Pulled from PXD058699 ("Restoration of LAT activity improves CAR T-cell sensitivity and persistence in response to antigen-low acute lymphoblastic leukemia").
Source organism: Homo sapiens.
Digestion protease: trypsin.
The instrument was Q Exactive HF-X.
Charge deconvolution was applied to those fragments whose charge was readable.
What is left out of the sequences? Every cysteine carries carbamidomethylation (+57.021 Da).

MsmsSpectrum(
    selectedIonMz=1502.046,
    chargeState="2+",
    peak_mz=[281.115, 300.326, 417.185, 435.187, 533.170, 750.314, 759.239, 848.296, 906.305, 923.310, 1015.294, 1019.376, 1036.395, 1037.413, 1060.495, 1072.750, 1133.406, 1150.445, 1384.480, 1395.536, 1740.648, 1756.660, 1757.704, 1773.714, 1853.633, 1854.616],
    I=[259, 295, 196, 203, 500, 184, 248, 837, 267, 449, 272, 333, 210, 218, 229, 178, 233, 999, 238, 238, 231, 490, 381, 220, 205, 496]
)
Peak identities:
- 435.187: y4-H3PO4
- 533.170: y4
- 750.314: y7-H3PO4
- 759.239: b8-NH3
- 848.296: y7
- 906.305: b9-NH3
- 923.310: b9
- 1015.294: y8
- 1019.376: b10-NH3
- 1036.395: b10
- 1133.406: b11-NH3
- 1150.445: b11
- 1853.633: y15
Proposed peptide: DDGEMGGNFLNPFQSESYS(ph)PSMTM(ox)S(ph)V
Est. probability: 0.30
Other candidates: DDGEMGGNFLNPFQSESYS(ph)PSMT(ph)M(ox)SV (0.20); none of these (0.50)